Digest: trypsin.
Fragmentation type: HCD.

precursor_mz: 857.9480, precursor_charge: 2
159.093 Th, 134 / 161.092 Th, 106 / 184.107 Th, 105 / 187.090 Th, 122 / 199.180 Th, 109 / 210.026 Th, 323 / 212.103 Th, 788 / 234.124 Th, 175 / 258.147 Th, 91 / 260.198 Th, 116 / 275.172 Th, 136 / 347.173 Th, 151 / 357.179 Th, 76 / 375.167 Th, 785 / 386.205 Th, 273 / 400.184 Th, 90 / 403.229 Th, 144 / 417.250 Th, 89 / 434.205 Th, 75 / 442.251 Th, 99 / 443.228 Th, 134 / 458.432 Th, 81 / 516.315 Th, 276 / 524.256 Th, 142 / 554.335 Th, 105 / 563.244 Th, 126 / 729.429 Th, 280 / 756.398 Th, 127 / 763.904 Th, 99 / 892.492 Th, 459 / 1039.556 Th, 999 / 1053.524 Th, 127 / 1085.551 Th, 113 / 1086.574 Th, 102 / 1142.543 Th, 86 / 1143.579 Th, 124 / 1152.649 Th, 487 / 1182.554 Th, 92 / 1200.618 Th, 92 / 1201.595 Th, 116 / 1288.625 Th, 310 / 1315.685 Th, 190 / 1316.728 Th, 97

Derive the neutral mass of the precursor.
Applying (m/z − 1.00728) × 2 yields 1713.881 Da.

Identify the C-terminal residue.
Lysine, written K.

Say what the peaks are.
- 161.092: a2
- 184.107: PN-CO internal
- 212.103: PN internal
- 258.147: a3
- 275.172: y2
- 375.167: PNY internal
- 386.205: y3-NH3
- 400.184: b4
- 403.229: y3
- 516.315: y4
- 563.244: b5
- 729.429: y6
- 763.904: y12++
- 892.492: y7
- 1039.556: y8
- 1152.649: y9
- 1182.554: b10-NH3

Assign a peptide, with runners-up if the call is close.
TSPNYIFYNVIQQK [99%]